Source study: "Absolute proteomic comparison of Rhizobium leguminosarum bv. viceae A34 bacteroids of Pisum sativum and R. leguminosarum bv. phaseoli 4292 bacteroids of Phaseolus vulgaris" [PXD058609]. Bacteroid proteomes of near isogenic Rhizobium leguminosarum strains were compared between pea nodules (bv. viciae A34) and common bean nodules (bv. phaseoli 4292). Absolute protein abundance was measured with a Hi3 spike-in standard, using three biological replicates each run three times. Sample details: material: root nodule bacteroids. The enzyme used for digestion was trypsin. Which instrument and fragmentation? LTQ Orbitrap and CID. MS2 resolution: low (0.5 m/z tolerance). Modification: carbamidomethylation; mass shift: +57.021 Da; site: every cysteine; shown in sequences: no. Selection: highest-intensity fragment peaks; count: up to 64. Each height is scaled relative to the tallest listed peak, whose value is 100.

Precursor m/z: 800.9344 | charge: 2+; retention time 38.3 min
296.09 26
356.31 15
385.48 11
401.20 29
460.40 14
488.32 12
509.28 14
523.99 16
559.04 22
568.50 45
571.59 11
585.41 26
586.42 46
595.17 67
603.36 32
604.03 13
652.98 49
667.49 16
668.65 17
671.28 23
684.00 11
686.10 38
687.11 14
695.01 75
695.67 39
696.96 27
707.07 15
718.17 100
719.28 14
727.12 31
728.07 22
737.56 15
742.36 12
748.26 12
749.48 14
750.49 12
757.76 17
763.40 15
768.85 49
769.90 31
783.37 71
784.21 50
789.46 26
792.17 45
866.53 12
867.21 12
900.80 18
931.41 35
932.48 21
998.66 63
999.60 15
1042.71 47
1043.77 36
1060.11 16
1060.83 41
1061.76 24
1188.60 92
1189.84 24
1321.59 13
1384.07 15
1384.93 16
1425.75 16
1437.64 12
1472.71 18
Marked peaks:
b3-18 296.09
y10^2+ 595.17
y5 603.36
y12^2+ 695.01
y6 718.17
y6 isotope 719.28
p-18^2+ 792.17
b8-17 866.53
y8 931.41
y8 isotope 932.48
b9 998.66
b9 isotope 999.60
y9 1060.83
y9 isotope 1061.76
y10 1188.60
b13-17 1437.64
Candidate sequences: {"LVTVKENVDQQEAK": 0.99}
Modifications: none; Error: +4.6 ppm; Bonds covered: 6 of 13; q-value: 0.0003; Protein: Inosine-5'-monophosphate dehydrogenase (guaB, A0A8G2MLJ6); Position in protein: 163-176; Organism: Rhizobium leguminosarum; Neutral mass: 1599.854 Da; Stretches of unproven order: L1-V2, T3-V4, N7-V8, Q10-K14